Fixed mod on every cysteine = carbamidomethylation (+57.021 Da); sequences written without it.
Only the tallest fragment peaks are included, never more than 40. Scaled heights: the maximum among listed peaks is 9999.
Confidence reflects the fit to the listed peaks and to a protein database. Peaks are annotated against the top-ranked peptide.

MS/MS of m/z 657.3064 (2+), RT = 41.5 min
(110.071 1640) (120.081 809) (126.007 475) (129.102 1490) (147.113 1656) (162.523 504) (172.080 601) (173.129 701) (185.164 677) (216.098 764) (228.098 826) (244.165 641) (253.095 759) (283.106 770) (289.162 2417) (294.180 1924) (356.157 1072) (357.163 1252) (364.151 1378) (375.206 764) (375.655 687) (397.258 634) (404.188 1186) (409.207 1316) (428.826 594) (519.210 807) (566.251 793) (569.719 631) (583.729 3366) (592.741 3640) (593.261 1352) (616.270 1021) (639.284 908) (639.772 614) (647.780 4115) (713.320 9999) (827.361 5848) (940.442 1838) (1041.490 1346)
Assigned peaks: 289.162 y2+ +NR, 404.188 y3+ +D, 519.210 y4+ +D, 616.270 y5+ +P, 713.320 y6+ +P, 357.163 y6++, 827.361 y7+ +N, 940.442 y8+ +I, 1041.490 y9+ +T, 356.157 b5-H2O+, 216.098 int. AGS
Sequences that fit:
1) GAGSTINPPDDNR	almost certain
PTMs: none; Chemical formula: C52H84N18O22; Matched intensity: 45%; Measured neutral mass: 1312.598 Da; Cleavage: one end was not made by the enzyme; Residues the ladder does not order: G1-S4, N12-R13

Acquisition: Protease: trypsin. Tandem mass spectra were obtained by HCD.